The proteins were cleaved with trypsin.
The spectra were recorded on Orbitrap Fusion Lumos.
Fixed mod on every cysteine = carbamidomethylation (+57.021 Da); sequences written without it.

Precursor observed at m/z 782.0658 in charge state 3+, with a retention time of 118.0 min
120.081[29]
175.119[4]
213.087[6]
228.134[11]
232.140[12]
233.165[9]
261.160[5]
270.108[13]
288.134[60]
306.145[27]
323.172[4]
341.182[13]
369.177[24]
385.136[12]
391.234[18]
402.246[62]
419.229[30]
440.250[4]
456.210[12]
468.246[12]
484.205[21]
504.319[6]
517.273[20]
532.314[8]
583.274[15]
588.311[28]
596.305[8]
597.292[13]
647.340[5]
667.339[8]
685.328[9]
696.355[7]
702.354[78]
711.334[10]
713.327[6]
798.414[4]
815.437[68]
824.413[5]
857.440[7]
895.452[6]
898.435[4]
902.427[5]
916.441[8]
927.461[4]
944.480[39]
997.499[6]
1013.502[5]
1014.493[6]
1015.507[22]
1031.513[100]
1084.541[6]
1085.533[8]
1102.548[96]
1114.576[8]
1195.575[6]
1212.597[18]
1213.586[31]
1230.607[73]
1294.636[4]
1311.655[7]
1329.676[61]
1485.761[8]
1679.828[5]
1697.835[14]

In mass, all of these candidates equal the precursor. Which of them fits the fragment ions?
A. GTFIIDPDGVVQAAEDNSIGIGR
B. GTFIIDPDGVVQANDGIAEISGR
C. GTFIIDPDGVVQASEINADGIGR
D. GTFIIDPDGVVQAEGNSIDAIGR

Select C (GTFIIDPDGVVQASEINADGIGR). Matches (b and y ions) = 16 for A, 15 for B, 21 for C and 15 for D.

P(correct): 0.99
Identified fragments:
175.119  y1+
232.140  y2+
402.246  y4+
517.273  y5+
588.311  y6+
702.354  y7+
815.437  y8+
944.480  y9+
1031.513  y10+
1102.548  y11+
1230.607  y12+
1329.676  y13+
1485.761  y15+
1697.835  y17+
306.145  b3+
419.229  b4+
532.314  b5+
647.340  b6+
916.441  b9+
1015.507  b10+
1114.576  b11+
685.328  y7-NH3+
798.414  y8-NH3+
927.461  y9-NH3+
1013.502  y10-H2O+
1014.493  y10-NH3+
1084.541  y11-H2O+
1212.597  y12-H2O+
1213.586  y12-NH3+
1311.655  y13-H2O+
1679.828  y17-H2O+
288.134  b3-H2O+
898.435  b9-H2O+
997.499  b10-H2O+
391.234  a4+
504.319  a5+
213.087  internal DP
228.134  internal VQ
233.165  internal FI-CO
261.160  internal FI
270.108  internal PDG
369.177  internal PDGV
385.136  internal DPDG
468.246  internal PDGVV
596.305  internal PDGVVQ
120.081  F immonium